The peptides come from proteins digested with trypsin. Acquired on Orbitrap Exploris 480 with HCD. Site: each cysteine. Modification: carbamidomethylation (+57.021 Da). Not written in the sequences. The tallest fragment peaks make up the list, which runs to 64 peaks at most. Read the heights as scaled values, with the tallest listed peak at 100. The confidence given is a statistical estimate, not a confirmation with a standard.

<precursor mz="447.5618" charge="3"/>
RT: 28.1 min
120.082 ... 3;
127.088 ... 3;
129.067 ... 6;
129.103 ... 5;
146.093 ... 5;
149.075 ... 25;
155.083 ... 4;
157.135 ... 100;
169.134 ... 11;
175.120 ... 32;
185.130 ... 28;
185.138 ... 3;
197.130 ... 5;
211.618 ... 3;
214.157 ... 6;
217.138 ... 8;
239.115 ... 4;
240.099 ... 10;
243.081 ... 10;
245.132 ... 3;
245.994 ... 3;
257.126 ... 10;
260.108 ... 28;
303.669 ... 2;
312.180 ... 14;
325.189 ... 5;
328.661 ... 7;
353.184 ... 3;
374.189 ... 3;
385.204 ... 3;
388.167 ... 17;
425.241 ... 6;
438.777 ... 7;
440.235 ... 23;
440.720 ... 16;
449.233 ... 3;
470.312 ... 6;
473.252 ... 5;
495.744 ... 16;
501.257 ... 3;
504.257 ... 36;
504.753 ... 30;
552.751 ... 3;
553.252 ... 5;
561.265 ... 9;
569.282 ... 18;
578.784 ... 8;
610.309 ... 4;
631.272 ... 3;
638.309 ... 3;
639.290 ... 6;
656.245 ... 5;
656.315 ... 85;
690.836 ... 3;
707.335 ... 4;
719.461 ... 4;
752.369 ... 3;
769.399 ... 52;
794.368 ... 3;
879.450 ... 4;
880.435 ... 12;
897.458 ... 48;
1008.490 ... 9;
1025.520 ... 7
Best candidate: ALMQQISEQHR
Confidence in the match: near certain
Runners-up: none in contention
PTMs: none
Formula: C55H93N19O18S
Precursor error: -2.3 ppm
Share of listed intensity explained: 75%
Cleavages seen: 9 of 10
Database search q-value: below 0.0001
Order not shown by the fragments: A1-L2
Fragment matches: a2 157.135, y1 175.120, b2 185.130, int(LM-28) 217.138, int(LM) 245.132, int(QQ) 257.126, int(MQ) 260.108, y2 312.180, y5(2+) 328.661, y6(2+) 385.204, int(MQQ) 388.167, y3 440.235, y7-17(2+) 440.720, y7(2+) 449.233, y8-18(2+) 504.257, y8-17(2+) 504.753, y4 569.282, y9(2+) 578.784, y5-18 638.309, y5-17 639.290, y5 656.315, y6-17 752.369, y6 769.399, y7-18 879.450, y7-17 880.435, y7 897.458, y8-17 1008.490, y8 1025.520